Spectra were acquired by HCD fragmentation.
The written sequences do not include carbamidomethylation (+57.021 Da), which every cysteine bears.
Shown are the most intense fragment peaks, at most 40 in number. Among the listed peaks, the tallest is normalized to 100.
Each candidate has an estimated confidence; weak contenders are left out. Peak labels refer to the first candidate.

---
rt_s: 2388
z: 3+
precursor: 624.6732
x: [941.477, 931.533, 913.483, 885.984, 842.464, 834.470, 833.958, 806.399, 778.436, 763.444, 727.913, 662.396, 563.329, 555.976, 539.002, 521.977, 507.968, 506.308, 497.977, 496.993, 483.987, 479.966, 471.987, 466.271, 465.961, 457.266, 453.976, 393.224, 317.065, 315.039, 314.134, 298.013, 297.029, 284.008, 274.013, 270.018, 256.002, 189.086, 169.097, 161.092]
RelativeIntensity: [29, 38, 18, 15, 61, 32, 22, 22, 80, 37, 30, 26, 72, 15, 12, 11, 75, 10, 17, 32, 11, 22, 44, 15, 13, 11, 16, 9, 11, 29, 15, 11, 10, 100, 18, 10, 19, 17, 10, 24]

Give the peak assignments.
y3 (393.22) | y4 (506.31) | y5 (563.33) | y6 (662.40) | y7 (763.44) | y9 (931.53) | y9(2+) (466.27) | y14(2+) (727.91) | y15(2+) (778.44) | y16(2+) (842.46) | y17(2+) (885.98) | b2 (189.09) | b9 (941.48) | y9-18(2+) (457.27) | y16-17(2+) (833.96) | a2 (161.09) | a9 (913.48) | int(AP) (169.10)

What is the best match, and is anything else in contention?
TSQTARPQAPATVGLAFR (99%)

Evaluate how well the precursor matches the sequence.
A theoretical m/z of 624.6744 puts the error at -1.9 ppm.

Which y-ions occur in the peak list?
y3, y4, y5, y6, y7, y9, y14, y15, y16 and y17.